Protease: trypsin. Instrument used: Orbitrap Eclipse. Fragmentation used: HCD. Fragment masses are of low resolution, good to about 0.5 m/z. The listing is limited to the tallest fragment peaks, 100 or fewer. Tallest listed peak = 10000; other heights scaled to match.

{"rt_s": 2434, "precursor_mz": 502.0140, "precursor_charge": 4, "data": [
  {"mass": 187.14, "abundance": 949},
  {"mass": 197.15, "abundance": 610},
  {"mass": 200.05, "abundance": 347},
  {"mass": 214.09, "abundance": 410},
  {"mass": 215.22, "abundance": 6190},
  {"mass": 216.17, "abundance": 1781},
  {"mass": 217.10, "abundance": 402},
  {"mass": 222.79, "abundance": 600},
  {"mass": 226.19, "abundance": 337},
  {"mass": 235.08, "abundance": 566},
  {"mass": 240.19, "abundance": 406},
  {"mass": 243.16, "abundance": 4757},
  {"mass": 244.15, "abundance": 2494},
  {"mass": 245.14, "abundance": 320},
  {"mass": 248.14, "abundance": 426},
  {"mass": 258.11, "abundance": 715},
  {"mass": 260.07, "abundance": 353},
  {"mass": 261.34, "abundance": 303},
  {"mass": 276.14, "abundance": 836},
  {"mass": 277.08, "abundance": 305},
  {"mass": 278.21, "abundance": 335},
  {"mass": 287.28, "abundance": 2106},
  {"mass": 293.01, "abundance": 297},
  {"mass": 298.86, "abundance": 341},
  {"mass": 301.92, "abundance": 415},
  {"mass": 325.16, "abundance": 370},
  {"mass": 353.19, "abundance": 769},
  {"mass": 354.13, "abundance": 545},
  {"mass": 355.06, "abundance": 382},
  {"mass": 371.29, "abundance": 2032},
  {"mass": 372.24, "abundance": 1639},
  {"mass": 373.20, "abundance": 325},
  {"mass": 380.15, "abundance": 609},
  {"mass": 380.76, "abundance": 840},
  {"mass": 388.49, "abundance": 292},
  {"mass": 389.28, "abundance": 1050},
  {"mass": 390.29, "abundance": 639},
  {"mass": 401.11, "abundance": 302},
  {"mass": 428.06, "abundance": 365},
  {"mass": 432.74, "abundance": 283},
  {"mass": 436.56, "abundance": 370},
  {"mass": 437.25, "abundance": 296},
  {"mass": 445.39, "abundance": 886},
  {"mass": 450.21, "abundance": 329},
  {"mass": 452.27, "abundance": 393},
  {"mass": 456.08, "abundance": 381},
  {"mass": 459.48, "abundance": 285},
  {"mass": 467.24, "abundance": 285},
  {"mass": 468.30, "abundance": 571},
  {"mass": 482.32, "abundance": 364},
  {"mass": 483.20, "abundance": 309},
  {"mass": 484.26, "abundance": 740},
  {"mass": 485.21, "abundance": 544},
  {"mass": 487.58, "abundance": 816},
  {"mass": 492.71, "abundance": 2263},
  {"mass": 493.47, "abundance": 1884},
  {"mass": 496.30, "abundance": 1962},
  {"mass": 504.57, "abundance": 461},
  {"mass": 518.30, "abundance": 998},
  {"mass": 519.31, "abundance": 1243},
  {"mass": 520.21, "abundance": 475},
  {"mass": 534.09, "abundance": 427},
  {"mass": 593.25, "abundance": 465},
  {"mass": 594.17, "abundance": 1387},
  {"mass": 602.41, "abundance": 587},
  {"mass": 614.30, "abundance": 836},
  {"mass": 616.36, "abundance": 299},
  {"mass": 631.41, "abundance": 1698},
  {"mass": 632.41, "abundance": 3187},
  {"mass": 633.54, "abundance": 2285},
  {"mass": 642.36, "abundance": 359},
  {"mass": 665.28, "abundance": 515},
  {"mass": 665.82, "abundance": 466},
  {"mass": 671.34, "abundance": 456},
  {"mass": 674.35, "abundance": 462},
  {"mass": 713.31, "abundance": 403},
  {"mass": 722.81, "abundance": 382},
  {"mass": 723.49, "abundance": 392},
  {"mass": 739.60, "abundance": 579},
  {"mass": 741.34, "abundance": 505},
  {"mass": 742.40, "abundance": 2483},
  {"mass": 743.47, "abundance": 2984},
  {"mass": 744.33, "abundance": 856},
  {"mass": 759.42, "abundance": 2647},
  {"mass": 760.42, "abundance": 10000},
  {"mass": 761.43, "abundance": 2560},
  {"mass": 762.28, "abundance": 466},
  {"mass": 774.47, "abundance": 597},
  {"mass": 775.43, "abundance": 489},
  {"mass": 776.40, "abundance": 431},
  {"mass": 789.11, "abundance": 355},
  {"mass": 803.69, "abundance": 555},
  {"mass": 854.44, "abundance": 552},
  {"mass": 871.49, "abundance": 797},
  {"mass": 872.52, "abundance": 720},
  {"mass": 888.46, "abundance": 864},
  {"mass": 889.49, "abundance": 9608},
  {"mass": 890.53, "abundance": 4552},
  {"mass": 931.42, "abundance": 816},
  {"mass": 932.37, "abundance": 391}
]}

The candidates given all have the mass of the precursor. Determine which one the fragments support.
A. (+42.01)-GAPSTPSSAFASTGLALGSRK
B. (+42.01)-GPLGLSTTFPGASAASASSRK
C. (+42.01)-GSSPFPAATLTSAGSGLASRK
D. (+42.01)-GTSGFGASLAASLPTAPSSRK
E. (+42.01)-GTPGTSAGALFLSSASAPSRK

E ((+42.01)-GTPGTSAGALFLSSASAPSRK). b and y ions that find a matching peak: 13 for A, 8 for B, 12 for C, 6 for D and 17 for E.

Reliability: 0.98
Fragment matches: [(492.71, "b11-H2O 2+"), (614.30, "b7"), (632.41, "y12 2+"), (671.34, "b8"), (742.40, "b9")]